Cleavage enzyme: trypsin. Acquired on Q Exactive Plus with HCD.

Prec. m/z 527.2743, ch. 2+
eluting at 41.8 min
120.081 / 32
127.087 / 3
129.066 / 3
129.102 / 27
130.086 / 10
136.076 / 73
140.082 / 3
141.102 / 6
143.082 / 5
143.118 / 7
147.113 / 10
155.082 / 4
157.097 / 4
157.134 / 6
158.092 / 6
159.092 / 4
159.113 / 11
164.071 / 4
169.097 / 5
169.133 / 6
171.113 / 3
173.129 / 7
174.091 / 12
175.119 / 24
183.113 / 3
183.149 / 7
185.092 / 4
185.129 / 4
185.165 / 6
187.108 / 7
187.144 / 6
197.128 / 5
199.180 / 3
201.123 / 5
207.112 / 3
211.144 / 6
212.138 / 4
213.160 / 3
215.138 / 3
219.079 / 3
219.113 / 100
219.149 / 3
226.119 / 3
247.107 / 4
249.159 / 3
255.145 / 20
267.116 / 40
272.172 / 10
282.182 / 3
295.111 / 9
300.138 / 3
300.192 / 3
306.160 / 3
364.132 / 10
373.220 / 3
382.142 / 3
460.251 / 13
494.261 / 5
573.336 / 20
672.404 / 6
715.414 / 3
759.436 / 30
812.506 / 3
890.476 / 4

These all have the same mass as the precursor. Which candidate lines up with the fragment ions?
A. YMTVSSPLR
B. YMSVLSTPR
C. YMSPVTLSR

B. Match counts for b and y ions: 4 for A, 10 for B and 6 for C.

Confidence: fairly confident, 90%
Other possibilities: FM(+15.99)SVLSTPR - doubtful, 5%
Interpreted peaks under the best match:
136.076 → immonium Y
158.092 → y1-NH3
159.113 → internal SV-CO
169.097 → internal SV-H2O
173.129 → internal LS-CO
175.119 → y1
183.113 → internal LS-H2O
185.165 → internal VL-CO
187.108 → internal SV
201.123 → internal LS
213.160 → internal VL
219.079 → internal MS
255.145 → y2-NH3
267.116 → a2
272.172 → y2
282.182 → internal SVL-H2O
295.111 → b2
300.192 → internal SVL
364.132 → b3-H2O
373.220 → y3
382.142 → b3
460.251 → y4
573.336 → y5
672.404 → y6
759.436 → y7
890.476 → y8